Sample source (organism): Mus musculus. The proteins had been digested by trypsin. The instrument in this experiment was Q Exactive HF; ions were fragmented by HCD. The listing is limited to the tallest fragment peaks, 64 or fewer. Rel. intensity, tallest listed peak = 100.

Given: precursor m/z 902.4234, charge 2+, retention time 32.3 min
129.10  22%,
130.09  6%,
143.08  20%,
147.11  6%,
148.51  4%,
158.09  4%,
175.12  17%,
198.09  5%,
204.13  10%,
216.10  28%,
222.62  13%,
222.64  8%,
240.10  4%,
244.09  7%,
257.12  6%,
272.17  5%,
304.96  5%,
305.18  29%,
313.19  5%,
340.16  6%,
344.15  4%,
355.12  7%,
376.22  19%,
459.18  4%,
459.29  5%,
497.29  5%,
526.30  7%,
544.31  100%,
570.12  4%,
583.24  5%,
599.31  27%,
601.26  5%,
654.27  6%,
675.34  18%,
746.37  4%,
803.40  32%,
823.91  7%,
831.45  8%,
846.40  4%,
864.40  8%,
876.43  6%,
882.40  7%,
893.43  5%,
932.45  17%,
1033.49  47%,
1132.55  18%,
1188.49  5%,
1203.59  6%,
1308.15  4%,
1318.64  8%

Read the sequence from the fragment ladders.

The neutral mass of the precursor (m/z 902.4234, 2+) is 1802.832 Da.

Stepping through the y ions from the C-terminus, beginning from water plus a proton (19.018):
y1 147.11: +128.09 = K
y2 204.13: +57.02 = G
y3 305.18: +101.05 = T
y4 376.22: +71.04 = A
y6 544.31: +168.09 = possibly A + P
y7 675.34: +131.03 = M
y8 746.37: +71.03 = A
y9 803.40: +57.03 = G
y10 932.45: +129.05 = E
y11 1033.49: +101.04 = T
y12 1132.55: +99.06 = V
y13 1203.59: +71.04 = A
y14 1318.64: +115.05 = D
Last y ion to whole peptide (MH+): 485.20 = residues not identified by this step

In the b series, reading runs from the N-terminus and begins at a proton (1.007):
b2 143.08: +142.07 = possibly A + A
b 601.26: +458.18 = residues not identified by this step

Joining the ladders at b 143.08 and y 1318.64: 343.13 = residues not identified by this step

The steps fix {142.07}{343.13}DAVTEGAM{168.09}ATGK, where a mass stands for residues that they leave open.

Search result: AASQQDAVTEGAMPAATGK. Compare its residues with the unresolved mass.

142.07 Da is AA, whose residues add up to 142.074.
343.13 Da is SQQ, whose residues add up to 343.149.
168.09 Da is PA, whose residues add up to 168.090.
Whole peptide: calculated 1802.847 Da, measured 1802.832.

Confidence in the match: confident
Assignments:
y6: 544.31
y11: 1033.49
y9: 803.40
y3: 305.18
int SQ: 216.10
y1-H2O: 129.10
b2: 143.08
y4: 376.22
y7: 675.34
y12: 1132.55
y10: 932.45
y2: 204.13
y14: 1318.64
y6-H2O: 526.30
int QD: 244.09
b7-H2O: 654.27
y1: 147.11
y13: 1203.59
y1-NH3: 130.09
int QQ: 257.12
b4-H2O: 340.16
b6: 601.26
int SQ-H2O: 198.09
prec-H2O++: 893.43
b6-H2O: 583.24
y8: 746.37
int SQQD: 459.18
int SQQ: 344.15